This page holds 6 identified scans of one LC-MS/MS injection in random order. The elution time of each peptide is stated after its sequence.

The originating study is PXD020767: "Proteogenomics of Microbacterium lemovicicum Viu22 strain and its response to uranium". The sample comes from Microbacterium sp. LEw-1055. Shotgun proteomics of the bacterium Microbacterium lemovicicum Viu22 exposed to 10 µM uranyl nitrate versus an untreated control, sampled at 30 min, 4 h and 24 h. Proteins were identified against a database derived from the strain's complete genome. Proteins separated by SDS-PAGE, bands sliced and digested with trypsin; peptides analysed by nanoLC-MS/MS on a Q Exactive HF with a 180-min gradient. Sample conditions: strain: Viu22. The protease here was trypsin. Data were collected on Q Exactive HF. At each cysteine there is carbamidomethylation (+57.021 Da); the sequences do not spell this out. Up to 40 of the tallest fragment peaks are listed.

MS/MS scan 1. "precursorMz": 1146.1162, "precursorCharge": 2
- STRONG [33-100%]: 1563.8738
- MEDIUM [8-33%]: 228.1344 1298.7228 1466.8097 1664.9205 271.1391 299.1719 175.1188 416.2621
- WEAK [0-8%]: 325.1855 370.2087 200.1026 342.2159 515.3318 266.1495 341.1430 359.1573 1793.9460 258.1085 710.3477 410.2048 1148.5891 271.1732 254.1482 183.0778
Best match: AGVAAQETPPAPTETELLVQIR (prob. 0.99)
Assigned peaks:
  1563.8738 y14
  228.1344 b3
  1298.7228 y11
  1466.8097 y13
  1664.9205 y15
  271.1391 internal AAQ
  299.1719 b4
  175.1188 y1
  416.2621 y3
  370.2087 b5
  200.1026 internal AQ
  342.2159 a5
  515.3318 y4
  266.1495 internal PPA
  341.1430 internal QET-H2O
  359.1573 internal QET
  258.1085 internal QE
  710.3477 b8-H2O
  271.1732 y2-NH3
Elution time: 85.5 minutes

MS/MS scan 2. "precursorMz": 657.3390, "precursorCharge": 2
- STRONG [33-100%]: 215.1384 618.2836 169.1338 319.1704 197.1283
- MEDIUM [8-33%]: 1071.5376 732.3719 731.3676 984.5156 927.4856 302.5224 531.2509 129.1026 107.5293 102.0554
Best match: ELSGPVLSPDGSR (prob. 0.99)
Assigned peaks:
  215.1384 a2
  618.2836 y6
  169.1338 internal PV-CO
  319.1704 y3
  197.1283 internal PV
  1071.5376 y11
  731.3676 y7
  984.5156 y10
  927.4856 y9
  531.2509 y5
  102.0554 a1
Elution time: 48.2 minutes

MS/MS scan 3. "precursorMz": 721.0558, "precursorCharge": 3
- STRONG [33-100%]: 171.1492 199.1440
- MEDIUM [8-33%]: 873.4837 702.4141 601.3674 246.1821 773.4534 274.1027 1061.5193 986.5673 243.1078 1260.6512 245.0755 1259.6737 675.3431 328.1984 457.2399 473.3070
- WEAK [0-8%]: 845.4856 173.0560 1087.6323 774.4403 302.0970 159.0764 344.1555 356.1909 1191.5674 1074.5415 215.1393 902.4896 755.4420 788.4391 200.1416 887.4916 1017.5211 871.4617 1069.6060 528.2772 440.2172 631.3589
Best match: VVFERLELTGDEATGANIVK (prob. 0.99)
Assigned peaks:
  171.1492 a2
  199.1440 b2
  873.4837 b7
  702.4141 y7
  601.3674 y6
  246.1821 y2
  773.4534 y8
  274.1027 internal TGD
  986.5673 b8
  243.1078 internal GAN
  245.0755 internal DE
  1259.6737 b11
  328.1984 b3-H2O
  457.2399 b4-H2O
  473.3070 y4
  845.4856 a7
  173.0560 internal GD
  302.0970 internal GDE
  159.0764 internal TG
  344.1555 internal TGAN
  356.1909 internal GANI
  1074.5415 y11
  215.1393 internal LT
  902.4896 y9
  755.4420 y8-H2O
  1017.5211 y10
  1069.6060 b9-H2O
  528.2772 internal ERLE
  631.3589 b5
Elution time: 75.2 minutes

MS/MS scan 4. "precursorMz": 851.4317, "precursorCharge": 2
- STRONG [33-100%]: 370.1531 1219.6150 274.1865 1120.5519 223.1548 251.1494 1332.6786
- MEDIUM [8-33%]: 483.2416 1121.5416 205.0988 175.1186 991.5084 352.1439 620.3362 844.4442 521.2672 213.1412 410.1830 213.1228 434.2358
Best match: TMHLVELEEVSATRS (prob. 0.99)
Assigned peaks:
  370.1531 b3
  1219.6150 y11
  1120.5519 y10
  223.1548 internal HL-CO
  251.1494 internal HL
  1332.6786 y12
  483.2416 b4
  205.0988 a2
  991.5084 y9
  352.1439 b3-H2O
  620.3362 y6
  521.2672 y5
  434.2358 y4
Elution time: 61.5 minutes

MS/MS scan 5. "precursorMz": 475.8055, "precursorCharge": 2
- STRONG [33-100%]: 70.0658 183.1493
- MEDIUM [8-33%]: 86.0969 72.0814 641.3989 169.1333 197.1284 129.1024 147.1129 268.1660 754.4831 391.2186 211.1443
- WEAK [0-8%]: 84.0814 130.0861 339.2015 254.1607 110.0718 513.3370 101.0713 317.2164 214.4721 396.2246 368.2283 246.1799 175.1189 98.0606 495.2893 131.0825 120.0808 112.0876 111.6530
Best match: VPLGAPVAVK (prob. 0.99)
Assigned peaks:
  70.0658 P immonium
  183.1493 internal PL-CO
  86.0969 L/I immonium
  72.0814 V immonium
  641.3989 y7
  169.1333 a2
  197.1284 b2
  129.1024 y1-H2O
  147.1129 y1
  268.1660 internal PLG
  754.4831 y8
  211.1443 internal PL
  84.0814 K-NH3 immonium
  130.0861 y1-NH3
  339.2015 internal PLGA
  513.3370 y5
  317.2164 y3
  246.1799 y2
Elution time: 44.1 minutes

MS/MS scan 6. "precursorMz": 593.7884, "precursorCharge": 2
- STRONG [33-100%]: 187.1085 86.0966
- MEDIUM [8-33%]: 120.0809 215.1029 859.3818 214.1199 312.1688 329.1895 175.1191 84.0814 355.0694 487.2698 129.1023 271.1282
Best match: DVLDEQSAPGR (prob. 0.99)
Assigned peaks:
  187.1085 a2
  86.0966 L/I immonium
  215.1029 b2
  859.3818 y8
  312.1688 y3-NH3
  329.1895 y3
  175.1191 y1
  487.2698 y5
Elution time: 34.6 minutes